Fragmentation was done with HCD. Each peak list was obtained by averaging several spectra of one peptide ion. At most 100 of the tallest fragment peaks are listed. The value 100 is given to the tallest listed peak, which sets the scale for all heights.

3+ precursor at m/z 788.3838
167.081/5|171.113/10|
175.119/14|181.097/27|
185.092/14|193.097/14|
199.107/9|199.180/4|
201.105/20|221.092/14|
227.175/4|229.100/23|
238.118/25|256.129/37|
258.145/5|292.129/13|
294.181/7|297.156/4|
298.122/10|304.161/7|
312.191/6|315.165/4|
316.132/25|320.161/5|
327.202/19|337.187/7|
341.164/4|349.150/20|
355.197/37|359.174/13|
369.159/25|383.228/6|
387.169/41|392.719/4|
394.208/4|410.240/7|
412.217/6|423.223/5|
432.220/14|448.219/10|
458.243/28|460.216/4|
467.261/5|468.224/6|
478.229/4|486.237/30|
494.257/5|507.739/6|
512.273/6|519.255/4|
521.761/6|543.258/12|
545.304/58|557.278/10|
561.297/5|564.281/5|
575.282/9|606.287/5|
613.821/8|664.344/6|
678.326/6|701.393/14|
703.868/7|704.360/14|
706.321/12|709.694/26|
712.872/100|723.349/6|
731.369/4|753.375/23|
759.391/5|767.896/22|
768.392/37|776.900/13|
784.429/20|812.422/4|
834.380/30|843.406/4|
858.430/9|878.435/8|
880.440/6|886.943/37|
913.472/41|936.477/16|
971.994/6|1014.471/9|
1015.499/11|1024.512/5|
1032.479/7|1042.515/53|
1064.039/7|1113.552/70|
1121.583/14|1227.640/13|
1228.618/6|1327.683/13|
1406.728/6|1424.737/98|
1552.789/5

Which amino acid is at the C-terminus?
Arginine, R.

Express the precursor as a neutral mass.
2362.130 Da, found by subtracting 1.00728 from the m/z and multiplying the difference by 3.

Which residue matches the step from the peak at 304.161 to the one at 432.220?
The distance between the peaks is 128.059, which fits the residue mass of glutamine (Q), 128.059.

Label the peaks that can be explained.
545.304 [y4]; 387.169 [b4]; 355.197 [int PSAV]; 256.129 [int PSA]; 834.380 [b8]; 486.237 [b5]; 458.243 [a5]; 238.118 [int PSA-H2O]; 316.132 [b3]; 369.159 [b4-H2O]; 229.100 [b2]; 201.105 [a2]; 349.150 [int GYQ]; 175.119 [y1]; 701.393 [y6]; 432.220 [y3]; 359.174 [a4]; 543.258 [b6]; 706.321 [b7]; 1015.499 [y18-H2O(2+)]; 298.122 [b3-H2O]; 448.219 [int VGYQ]; 575.282 [int PSAVGY]; 1014.471 [b10-H2O]; 294.181 [int PTL-H2O]; 304.161 [y2]; 1032.479 [b10]; 468.224 [b5-H2O]; 678.326 [a7]; 512.273 [int PTLAE]; 412.217 [int PSAVG]; 312.191 [int PTL]; 383.228 [int PTLA]; 1024.512 [y18(2+)]; 258.145 [int SAV]; 320.161 [int VGY]; 315.165 [int SAVG]

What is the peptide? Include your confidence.
1. MPSAVGYQPTLAEEM(+57.02)GVLQER	probable, 90%

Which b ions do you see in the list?
b2, b3, b4, b5, b6, b7, b8 and b10.